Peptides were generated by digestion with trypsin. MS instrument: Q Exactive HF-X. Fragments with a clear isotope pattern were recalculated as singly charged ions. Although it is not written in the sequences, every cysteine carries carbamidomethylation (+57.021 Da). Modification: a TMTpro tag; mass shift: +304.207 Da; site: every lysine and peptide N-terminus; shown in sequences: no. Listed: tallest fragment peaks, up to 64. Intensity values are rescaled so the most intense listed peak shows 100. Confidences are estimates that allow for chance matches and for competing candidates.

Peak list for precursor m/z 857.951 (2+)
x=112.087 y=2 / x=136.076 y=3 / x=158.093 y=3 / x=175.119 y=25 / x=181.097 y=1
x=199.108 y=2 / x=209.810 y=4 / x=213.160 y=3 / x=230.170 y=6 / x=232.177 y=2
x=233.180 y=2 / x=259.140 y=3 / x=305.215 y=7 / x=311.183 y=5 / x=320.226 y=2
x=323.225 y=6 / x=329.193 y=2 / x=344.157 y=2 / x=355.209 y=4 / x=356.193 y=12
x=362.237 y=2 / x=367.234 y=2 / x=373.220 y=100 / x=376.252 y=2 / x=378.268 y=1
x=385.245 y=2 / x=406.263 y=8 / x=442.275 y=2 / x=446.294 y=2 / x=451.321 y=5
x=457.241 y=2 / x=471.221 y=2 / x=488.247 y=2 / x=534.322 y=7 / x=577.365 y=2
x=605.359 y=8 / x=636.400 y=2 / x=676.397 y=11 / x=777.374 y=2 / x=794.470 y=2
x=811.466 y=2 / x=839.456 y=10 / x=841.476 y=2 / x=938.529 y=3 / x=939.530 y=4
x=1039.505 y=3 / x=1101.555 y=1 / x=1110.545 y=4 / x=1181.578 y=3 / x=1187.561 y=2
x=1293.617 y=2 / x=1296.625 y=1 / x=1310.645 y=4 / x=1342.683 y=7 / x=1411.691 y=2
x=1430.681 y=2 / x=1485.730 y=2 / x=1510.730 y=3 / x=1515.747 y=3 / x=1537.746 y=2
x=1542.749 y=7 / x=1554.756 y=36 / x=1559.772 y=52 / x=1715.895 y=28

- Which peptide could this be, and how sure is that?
  TQAAYVTTSDPTR
Estimated confidence: almost certain

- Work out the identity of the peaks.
  y3 (373.22); y1 (175.12); y3-NH3 (356.19); b4 (676.40); b5 (839.46); b3 (605.36); b1 (406.26); tag ion (305.22); b10 (1342.68); b2 (534.32); y10 (1110.55); y3-H2O (355.21); y11 (1181.58); y2-NH3 (259.14); b6 (938.53); imm. Y (136.08); y9 (1039.51); y1-NH3 (158.09); internal PT (199.11); imm. R-NH3 (112.09); a5 (811.47); y7 (777.37); y4-NH3 (471.22); y4 (488.25); a3 (577.37); internal PT-H2O (181.10); a1 (378.27)

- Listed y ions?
  y1, y3, y4, y7, y9, y10 and y11.

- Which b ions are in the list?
  b1, b2, b3, b4, b5, b6 and b10.

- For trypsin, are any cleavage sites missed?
  The peptide contains none.